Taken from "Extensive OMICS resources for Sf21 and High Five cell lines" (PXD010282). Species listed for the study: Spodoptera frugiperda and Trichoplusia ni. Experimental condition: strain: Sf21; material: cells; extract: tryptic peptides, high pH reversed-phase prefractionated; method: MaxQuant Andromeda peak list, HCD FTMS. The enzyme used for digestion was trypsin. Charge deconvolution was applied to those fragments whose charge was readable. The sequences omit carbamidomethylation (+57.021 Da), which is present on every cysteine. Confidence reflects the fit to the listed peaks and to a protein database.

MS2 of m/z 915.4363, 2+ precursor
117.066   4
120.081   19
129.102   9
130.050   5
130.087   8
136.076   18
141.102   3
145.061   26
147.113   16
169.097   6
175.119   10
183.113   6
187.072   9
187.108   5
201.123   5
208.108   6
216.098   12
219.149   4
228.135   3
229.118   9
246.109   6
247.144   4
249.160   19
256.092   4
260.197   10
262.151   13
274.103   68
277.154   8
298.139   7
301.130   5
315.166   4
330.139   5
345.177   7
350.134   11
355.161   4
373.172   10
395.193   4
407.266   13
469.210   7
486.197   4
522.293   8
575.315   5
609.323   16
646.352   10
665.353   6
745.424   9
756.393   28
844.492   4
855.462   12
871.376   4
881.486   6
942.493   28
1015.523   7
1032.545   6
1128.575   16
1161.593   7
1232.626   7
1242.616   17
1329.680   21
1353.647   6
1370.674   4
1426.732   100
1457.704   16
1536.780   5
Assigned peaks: {"274.103": "b3", "942.493": "y8", "756.393": "y6", "145.061": "b2", "120.081": "imm. F", "1242.616": "y10", "1128.575": "y9", "609.323": "y5", "147.113": "y1", "1457.704": "y12", "407.266": "y3", "216.098": "internal-SQ", "855.462": "y7", "350.134": "internal-FSD", "260.197": "y2", "373.172": "b4", "129.102": "y1-H2O", "187.072": "internal-GE", "229.118": "internal-EV", "130.087": "y1-NH3", "522.293": "y4", "345.177": "a4", "246.109": "a3", "169.097": "internal-VS-H2O", "1353.647": "y11-NH3", "330.139": "internal-SQN", "187.108": "internal-VS", "201.123": "internal-EV-CO", "301.130": "internal-NW", "256.092": "b3-H2O", "315.166": "internal-VSQ", "117.066": "a2", "247.144": "internal-VF", "1370.674": "y11", "355.161": "b4-H2O", "219.149": "internal-VF-CO"}
Proposed sequence: SGEVSQNWSVFSDFLK
Assignment confidence: 0.99
Other contenders: nothing close
Modified residues: none | Precursor mass error: -2.8 ppm | Share of listed intensity explained: 58% | Bond coverage: 14 of 15 | Neutral mass: 1828.858 Da